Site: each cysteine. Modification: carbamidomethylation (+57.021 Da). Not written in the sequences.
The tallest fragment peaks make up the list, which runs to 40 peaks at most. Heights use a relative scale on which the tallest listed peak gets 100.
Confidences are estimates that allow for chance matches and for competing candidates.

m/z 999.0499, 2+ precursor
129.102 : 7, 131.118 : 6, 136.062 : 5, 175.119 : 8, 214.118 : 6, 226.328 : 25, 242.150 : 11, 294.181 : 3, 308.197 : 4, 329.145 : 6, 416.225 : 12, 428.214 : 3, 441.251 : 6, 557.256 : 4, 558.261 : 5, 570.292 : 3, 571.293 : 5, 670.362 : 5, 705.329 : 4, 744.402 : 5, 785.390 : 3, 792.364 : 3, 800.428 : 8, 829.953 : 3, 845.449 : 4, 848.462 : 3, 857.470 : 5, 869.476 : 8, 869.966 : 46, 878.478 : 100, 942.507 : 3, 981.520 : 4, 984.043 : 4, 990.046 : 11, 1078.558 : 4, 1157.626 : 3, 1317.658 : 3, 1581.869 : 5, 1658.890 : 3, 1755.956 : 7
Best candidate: LQPPLSQYSVQALRPGSR 0.90
PTMs: none
Theoretical neutral mass: 1996.0854 Da
Matched intensity: 61%
Observed mass: 1996.085 Da
Fragment assignments:
129.102 : 7 [?], 131.118 : 6 [?], 136.062 : 5 [?], 175.119 : 8 [y1], 214.118 : 6 [?], 226.328 : 25 [?], 242.150 : 11 [b2], 294.181 : 3 [?], 308.197 : 4 [int. PPL], 329.145 : 6 [?], 416.225 : 12 [y4], 428.214 : 3 [?], 441.251 : 6 [?], 557.256 : 4 [?], 558.261 : 5 [?], 570.292 : 3 [?], 571.293 : 5 [?], 670.362 : 5 [?], 705.329 : 4 [?], 744.402 : 5 [?], 785.390 : 3 [?], 792.364 : 3 [?], 800.428 : 8 [?], 829.953 : 3 [y15(2+)], 845.449 : 4 [?], 848.462 : 3 [?], 857.470 : 5 [?], 869.476 : 8 [y16-H2O(2+)], 869.966 : 46 [y16-NH3(2+)], 878.478 : 100 [y16(2+)], 942.507 : 3 [y17(2+)], 981.520 : 4 [?], 984.043 : 4 [?], 990.046 : 11 [precursor-H2O(2+)], 1078.558 : 4 [?], 1157.626 : 3 [?], 1317.658 : 3 [?], 1581.869 : 5 [b14], 1658.890 : 3 [y15], 1755.956 : 7 [y16]

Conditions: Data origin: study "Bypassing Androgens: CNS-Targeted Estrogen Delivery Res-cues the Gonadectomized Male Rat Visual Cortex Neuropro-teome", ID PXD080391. This one is from Rattus norvegicus. Recorded for this sample: strain: Brown Norway; material: visual cortex; treatment: orchiectomy. Protease used: trypsin. Measured on Orbitrap Exploris 480.